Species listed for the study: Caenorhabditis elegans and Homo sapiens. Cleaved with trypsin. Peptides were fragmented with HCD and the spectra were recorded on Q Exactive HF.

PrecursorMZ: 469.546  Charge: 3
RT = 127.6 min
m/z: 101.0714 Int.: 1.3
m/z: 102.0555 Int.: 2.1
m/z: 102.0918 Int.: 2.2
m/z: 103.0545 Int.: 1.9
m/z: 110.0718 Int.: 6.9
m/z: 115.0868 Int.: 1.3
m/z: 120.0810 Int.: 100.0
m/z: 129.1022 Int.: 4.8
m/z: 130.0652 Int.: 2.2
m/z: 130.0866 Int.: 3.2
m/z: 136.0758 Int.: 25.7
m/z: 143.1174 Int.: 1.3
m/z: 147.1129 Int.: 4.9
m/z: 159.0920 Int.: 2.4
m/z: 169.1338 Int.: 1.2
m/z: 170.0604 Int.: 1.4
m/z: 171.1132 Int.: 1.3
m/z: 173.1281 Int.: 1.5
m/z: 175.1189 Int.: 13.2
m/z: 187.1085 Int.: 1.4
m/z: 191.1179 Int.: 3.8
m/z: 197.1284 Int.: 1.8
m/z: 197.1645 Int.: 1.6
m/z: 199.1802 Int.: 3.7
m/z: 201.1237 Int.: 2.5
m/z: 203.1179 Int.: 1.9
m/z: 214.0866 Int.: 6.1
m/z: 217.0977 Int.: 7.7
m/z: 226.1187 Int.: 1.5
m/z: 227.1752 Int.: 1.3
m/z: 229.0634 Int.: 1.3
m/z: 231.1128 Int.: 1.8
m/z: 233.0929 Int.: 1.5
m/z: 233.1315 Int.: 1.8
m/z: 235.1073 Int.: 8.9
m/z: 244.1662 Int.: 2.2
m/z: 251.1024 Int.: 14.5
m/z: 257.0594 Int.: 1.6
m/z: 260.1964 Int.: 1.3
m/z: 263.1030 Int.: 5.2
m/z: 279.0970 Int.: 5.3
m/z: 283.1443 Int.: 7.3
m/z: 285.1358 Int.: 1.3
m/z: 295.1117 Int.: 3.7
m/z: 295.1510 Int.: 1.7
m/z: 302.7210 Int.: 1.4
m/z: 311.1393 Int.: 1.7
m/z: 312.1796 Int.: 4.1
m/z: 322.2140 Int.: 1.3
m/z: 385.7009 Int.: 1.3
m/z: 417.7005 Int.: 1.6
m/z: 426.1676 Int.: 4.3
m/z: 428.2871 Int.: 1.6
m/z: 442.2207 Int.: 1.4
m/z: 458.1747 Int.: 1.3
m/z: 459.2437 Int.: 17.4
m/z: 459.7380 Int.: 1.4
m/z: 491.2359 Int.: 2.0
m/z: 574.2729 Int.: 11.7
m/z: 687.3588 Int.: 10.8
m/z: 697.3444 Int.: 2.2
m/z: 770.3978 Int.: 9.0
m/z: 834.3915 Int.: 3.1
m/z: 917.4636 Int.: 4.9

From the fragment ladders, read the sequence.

The 3+ precursor at m/z 469.546 corresponds to a neutral mass of 1405.616 Da.

We read the y series from the C-terminus, starting from water plus a proton (19.018):
y1 175.1189: +156.1011 = R
y2 312.1796: +137.0607 = H
y3 459.2437: +147.0641 = F
y4 574.2729: +115.0292 = D
y5 687.3588: +113.0859 = L/I
y6 834.3915: +147.0327 = M(+15.99)
The last y ion falls 572.23 short of MH+, which corresponds to residues left unassigned

b ions in order from the N-terminus, measured from a proton (1.007):
b2 263.1030: +262.0957 = a gap (could be D + F, or M + M, in either order)
b3 426.1676: +163.0646 = Y

Joining the ladders at b 426.1676 and y 834.3915: 147.07 = F

Result: [262.0957 Da]YFM[Oxidation]LDFHR, incomplete where a mass is shown. Any L could be I.

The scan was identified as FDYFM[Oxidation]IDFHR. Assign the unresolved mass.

262.0957: FD, 262.095 by calculation
The whole peptide comes to 1405.613 Da, against 1405.616 measured.

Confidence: high
Peak assignments: 175.1189 [y1] | 312.1796 [y2] | 459.2437 [y3] | 574.2729 [y4] | 687.3588 [y5] | 834.3915 [y6] | 417.7005 [y6 2+] | 491.2359 [y7 2+] | 263.1030 [b2] | 426.1676 [b3] | 295.1510 [y2-NH3] | 442.2207 [y3-NH3] | 770.3978 [y6-CH4SO] | 385.7009 [y6-CH4SO 2+] | 917.4636 [y7-CH4SO] | 235.1073 [a2] | 251.1024 [int DY-CO] | 279.0970 [int DY] | 283.1443 [int YF-CO] | 285.1358 [int FH] | 295.1117 [int FM[Oxidation]] | 311.1393 [int YF] | 458.1747 [int YFM[Oxidation]] | 110.0718 [Imm-H] | 120.0810 [Imm-F] | 136.0758 [Imm-Y]